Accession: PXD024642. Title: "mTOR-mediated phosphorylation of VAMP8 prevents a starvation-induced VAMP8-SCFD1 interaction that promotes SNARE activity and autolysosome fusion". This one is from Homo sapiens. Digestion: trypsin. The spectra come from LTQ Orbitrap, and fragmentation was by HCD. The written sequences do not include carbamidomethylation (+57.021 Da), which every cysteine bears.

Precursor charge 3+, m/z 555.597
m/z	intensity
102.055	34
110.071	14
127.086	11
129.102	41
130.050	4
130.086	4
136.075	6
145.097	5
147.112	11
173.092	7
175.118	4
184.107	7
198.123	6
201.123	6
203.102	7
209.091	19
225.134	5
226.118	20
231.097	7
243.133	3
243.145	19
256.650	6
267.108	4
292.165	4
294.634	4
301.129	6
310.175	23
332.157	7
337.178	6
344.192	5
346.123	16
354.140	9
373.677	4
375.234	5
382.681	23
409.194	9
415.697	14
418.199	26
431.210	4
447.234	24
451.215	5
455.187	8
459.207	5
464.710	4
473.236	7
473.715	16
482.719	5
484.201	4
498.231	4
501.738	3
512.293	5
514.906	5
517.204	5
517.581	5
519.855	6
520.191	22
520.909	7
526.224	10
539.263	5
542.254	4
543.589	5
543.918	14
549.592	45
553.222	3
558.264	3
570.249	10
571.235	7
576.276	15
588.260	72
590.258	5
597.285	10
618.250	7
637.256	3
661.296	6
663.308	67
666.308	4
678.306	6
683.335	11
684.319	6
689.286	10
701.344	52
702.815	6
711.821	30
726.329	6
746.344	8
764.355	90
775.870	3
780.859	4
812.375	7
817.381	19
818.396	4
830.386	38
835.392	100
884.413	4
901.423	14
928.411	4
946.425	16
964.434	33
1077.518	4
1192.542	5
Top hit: none found